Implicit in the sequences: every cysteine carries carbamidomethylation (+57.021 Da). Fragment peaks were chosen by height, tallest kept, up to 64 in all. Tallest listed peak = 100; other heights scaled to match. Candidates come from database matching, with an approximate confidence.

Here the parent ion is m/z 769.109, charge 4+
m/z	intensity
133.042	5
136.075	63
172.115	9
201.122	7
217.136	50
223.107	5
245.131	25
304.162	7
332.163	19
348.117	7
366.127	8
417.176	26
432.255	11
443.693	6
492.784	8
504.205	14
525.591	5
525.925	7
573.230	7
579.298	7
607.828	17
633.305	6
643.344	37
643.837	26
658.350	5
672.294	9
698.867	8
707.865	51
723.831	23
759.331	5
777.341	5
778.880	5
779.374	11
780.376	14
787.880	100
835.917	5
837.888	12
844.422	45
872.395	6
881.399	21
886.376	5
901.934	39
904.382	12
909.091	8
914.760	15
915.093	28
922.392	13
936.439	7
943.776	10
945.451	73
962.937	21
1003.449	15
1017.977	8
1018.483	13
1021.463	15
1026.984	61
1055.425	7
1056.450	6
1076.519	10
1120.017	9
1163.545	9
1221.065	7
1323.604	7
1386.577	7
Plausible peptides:
* MLSPGFDSSVYSDLCEATEAVRPEERK (prob. 0.99)
PTMs: only the fixed ones | Chemical formula: C130H205N35O47S2 | Share of listed intensity explained: 80% | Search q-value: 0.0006 | From protein: ADAMTS-like protein 2 (Adamtsl2, Q7TSK7) | Organism: Mus musculus | Residues the ladder does not order: M1-L2, P4-F6, T18-E19, A20-R22, P23-E24, E25-K27
Peak labels: 787.88 = y13 2+; 945.45 = y16 2+; 136.08 = imm Y; 1026.98 = y17 2+; 707.87 = y12 2+; 217.14 = a2; 844.42 = y14 2+; 901.93 = y15 2+; 643.34 = y11 2+; 915.09 = y24 3+ isotope; 417.18 = int PGFD; 245.13 = b2; 332.16 = b3; 607.83 = y10 2+; 914.76 = y24 3+; 1003.45 = b10-H2O; 1021.46 = b10; 504.21 = int PGFDS; 1018.48 = y17-H2O 2+ isotope; 922.39 = b9; 904.38 = b9-H2O; 432.26 = y3; 779.37 = y13-NH3 2+; 943.78 = y25 3+; 1076.52 = y18 2+; 1163.55 = y20 2+; 698.87 = y12-H2O 2+; 366.13 = int YSD; 492.78 = y8 2+; 1017.98 = y17-H2O 2+; 525.93 = y13 3+ isotope; 348.12 = int YSD-H2O; 936.44 = y16-H2O 2+; 201.12 = int LS; 1386.58 = b13; 1221.07 = y21 2+; 633.31 = b6; 525.59 = y13 3+; 778.88 = y13-H2O 2+; 133.04 = imm C(cam); 835.92 = y14-NH3 2+; 658.35 = y5

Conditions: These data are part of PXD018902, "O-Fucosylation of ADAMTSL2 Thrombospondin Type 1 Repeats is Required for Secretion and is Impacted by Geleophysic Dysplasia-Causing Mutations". Sample origin: Mus musculus. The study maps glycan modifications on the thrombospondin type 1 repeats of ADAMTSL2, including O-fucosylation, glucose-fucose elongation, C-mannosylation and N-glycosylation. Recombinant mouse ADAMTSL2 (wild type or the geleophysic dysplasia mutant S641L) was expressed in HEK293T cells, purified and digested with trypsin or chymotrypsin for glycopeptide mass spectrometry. Sample conditions: strain: HEK293T (expression host); material: purified recombinant ADAMTSL2-Myc-6xHis protein. Protease for the digest: trypsin. MS2 spectra: HCD, acquired on Q Exactive.